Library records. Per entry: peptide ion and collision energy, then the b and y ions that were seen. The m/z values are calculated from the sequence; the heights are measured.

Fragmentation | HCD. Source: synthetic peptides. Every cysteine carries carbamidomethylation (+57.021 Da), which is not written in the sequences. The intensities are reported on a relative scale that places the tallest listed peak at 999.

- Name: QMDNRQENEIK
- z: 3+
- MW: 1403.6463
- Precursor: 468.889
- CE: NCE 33
Product m/z,Abund,Annotation
147.113,935,y(1)
260.106,32,b(2)
260.197,854,y(2)
389.239,48,y(3)
458.746,161,y(7)++
503.282,226,y(4)
508.714,16,b(8)++
515.767,951,y(8)++
573.281,999,y(9)++
629.778,64,b(10)++
632.325,113,y(5)
638.801,258,y(10)++
645.277,129,b(5)
760.384,48,y(6)
773.336,16,b(6)

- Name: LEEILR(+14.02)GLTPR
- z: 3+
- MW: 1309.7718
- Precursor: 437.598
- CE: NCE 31
Product m/z,Abund,Annotation
175.119,30,y(1)
243.134,90,b(2)
272.172,20,y(2)
357.224,30,y(6)++
372.177,20,b(3)
373.219,20,y(3)
413.767,80,y(7)++
470.309,170,y(8)++
534.830,999,y(9)++
543.325,80,y(5)
599.351,919,y(10)++

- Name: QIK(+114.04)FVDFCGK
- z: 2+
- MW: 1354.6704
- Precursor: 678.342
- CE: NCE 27
Product m/z,Abund,Annotation
147.113,60,y(1)
204.134,200,y(2)
242.150,110,b(2)
364.165,230,y(3)
484.288,130,b(3)
511.233,390,y(4)
557.771,470,y(8)++
614.313,230,y(9)++
626.260,649,y(5)
725.329,569,y(6)
872.397,999,y(7)
1114.535,450,y(8)
1209.572,20,b(9)
1227.619,20,y(9)

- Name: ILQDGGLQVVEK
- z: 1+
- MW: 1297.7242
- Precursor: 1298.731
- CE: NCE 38
Product m/z,Abund,Annotation
147.113,285,y(1)
227.175,460,b(2)
276.155,317,y(2)
355.234,285,b(3)
375.224,523,y(3)
470.261,270,b(4)
474.292,396,y(4)
527.282,111,b(5)
584.304,999,b(6)
602.351,285,y(5)
697.388,365,b(7)
825.446,222,b(8)
829.478,127,y(8)

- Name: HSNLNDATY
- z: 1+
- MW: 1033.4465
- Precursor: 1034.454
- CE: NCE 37
Product m/z,Abund,Annotation
225.098,999,b(2)
339.141,629,b(3)
452.225,310,b(4)
566.268,170,b(5)
681.295,250,b(6)

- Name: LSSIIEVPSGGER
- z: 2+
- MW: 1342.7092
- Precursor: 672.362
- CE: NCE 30
Product m/z,Abund,Annotation
175.119,40,y(1)
201.123,110,b(2)
288.155,110,b(3)
401.239,120,b(4)
418.204,10,y(4)
472.246,20,y(9)++
505.237,30,y(5)
514.324,30,b(5)
602.289,999,y(6)
643.366,30,b(6)
701.358,430,y(7)
742.435,20,b(7)
830.400,679,y(8)
943.484,669,y(9)
1056.568,70,y(10)
1143.600,90,y(11)
1230.632,40,y(12)

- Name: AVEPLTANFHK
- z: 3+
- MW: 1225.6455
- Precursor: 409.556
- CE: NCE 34
Product m/z,Abund,Annotation
147.113,270,y(1)
171.113,579,b(2)
284.172,569,y(2)
300.155,40,b(3)
308.664,20,y(5)++
359.188,110,y(6)++
397.208,30,b(4)
415.730,40,y(7)++
431.240,240,y(3)
464.256,170,y(8)++
545.283,350,y(4)
616.320,559,y(5)
717.368,999,y(6)
830.452,410,y(7)
927.505,90,y(8)

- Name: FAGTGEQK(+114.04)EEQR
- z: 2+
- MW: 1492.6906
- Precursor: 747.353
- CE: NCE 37
Product m/z,Abund,Annotation
175.119,350,y(1)
219.113,390,b(2)
276.134,230,b(3)
303.178,509,y(2)
432.220,310,y(3)
530.755,60,y(7)++
561.263,609,y(4)
803.401,729,y(5)
931.459,500,y(6)
1060.502,300,y(7)
1117.523,999,y(8)
1218.571,180,y(9)
1275.592,599,y(10)
1346.630,90,y(11)